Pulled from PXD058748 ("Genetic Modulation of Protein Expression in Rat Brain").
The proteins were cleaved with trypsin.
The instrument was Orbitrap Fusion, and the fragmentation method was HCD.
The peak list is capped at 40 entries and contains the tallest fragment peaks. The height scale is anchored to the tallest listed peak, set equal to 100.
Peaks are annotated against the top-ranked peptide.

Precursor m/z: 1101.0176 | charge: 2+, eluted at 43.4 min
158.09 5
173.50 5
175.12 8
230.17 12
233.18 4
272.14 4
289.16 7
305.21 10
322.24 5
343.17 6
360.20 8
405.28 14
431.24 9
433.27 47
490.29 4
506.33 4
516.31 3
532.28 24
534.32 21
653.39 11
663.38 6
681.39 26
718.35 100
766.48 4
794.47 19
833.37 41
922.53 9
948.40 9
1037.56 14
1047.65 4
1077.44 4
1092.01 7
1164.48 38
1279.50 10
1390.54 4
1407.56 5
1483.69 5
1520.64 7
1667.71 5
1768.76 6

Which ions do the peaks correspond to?
175.12 [y1 +R], 289.16 [y3 +GG], 360.20 [y4 +A], 431.24 [y5 +A], 532.28 [y6 +T], 718.35 [y8 +GE], 833.37 [y9 +D], 948.40 [y10 +D], 1077.44 [y11 +E], 1164.48 [y12 +S], 1279.50 [y13 +D], 1407.56 [y14 +Q], 1520.64 [y15 +L], 1667.71 [y16 +F], 1768.76 [y17 +T], 433.27 [b1 +(+304.21)-Q], 534.32 [b2 +T], 681.39 [b3 +F], 794.47 [b4 +L], 922.53 [b5 +Q], 1037.56 [b6 +D], 1483.69 [b10], 158.09 [y1-NH3], 272.14 [y3-NH3], 343.17 [y4-NH3], 1390.54 [y14-NH3], 516.31 [b2-H2O], 663.38 [b3-H2O], 405.28 [a1], 506.33 [a2], 653.39 [a3], 766.48 [a4], 1092.01 [parent-H2O^2], 305.21 [cleaved tag]

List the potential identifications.
(+304.21)-QTFLQDSEDDGETAAGGR 99%